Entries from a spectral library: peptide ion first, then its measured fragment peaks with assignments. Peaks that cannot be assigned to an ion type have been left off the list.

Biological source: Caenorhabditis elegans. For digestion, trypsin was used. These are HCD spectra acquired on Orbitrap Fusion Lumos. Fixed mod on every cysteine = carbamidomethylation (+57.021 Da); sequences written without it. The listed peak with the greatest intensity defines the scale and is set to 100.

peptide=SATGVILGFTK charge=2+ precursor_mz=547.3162
120.081	32	imm. F
129.103	19	y1-H2O
130.087	6	y1-NH3
131.082	26	a2
147.113	17	y1
159.077	34	b2
240.135	6	internal TGV-H2O
248.162	14	y2
258.146	20	internal TGV
260.125	10	b3
299.137	15	b4-H2O
317.145	6	b4
395.233	10	y3
398.204	13	b5-H2O
452.253	44	y4
459.278	16	y9-H2O²⁺
494.799	7	y10-H2O²⁺
538.313	10	prec-H2O²⁺
565.338	51	y5
678.421	100	y6
777.488	24	y7
834.511	59	y8
935.560	40	y9
Confidence: 0.99